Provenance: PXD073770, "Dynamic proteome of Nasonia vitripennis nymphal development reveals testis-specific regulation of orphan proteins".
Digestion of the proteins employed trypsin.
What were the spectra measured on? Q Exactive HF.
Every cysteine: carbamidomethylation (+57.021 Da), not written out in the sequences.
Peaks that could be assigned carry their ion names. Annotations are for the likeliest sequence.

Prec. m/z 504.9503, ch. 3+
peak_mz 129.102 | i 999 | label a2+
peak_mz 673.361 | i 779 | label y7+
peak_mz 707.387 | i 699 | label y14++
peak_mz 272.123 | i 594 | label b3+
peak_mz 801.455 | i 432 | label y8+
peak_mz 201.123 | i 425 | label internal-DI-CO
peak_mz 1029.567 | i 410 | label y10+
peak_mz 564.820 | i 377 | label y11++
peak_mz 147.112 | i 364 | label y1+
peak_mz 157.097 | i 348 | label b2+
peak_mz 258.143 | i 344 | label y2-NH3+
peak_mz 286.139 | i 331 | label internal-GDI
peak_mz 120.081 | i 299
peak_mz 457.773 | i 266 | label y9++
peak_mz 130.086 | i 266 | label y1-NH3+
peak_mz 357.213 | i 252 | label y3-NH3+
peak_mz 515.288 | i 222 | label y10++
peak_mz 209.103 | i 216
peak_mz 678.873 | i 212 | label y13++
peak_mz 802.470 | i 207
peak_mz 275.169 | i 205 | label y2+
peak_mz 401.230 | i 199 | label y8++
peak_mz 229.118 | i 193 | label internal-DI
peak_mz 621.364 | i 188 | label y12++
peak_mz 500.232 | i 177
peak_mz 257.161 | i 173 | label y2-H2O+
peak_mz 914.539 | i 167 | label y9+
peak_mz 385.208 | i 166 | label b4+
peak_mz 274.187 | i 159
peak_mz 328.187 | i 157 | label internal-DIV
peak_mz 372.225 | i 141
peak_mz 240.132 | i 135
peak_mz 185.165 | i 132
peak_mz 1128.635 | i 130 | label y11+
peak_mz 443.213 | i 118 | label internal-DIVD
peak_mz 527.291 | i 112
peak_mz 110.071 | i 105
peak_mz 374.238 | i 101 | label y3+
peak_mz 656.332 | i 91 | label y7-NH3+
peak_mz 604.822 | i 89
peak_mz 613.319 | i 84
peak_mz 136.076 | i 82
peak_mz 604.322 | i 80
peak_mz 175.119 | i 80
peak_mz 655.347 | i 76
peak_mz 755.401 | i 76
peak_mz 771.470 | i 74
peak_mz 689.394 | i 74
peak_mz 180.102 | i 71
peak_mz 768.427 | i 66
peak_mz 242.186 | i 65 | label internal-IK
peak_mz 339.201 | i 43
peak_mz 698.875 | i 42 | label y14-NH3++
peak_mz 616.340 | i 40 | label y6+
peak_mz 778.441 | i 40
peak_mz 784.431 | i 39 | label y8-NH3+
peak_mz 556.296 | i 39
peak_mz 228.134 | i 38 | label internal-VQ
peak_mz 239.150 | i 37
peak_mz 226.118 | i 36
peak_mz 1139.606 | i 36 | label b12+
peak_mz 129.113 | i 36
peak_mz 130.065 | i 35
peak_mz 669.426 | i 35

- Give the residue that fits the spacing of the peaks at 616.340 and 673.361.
  Gap: 57.021 | Match: glycine (G) | Residue mass: 57.021

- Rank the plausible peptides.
  VGDIVDIKGNGAVQK - secure

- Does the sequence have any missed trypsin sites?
  It contains 1, located after K8.

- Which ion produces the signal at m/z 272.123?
  Peak at m/z 272.123, assigned b3+: the first 3 residues (VGD), charge 1+.

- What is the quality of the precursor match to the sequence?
  From the calculated m/z, 504.9509, an error of -1.1 ppm follows.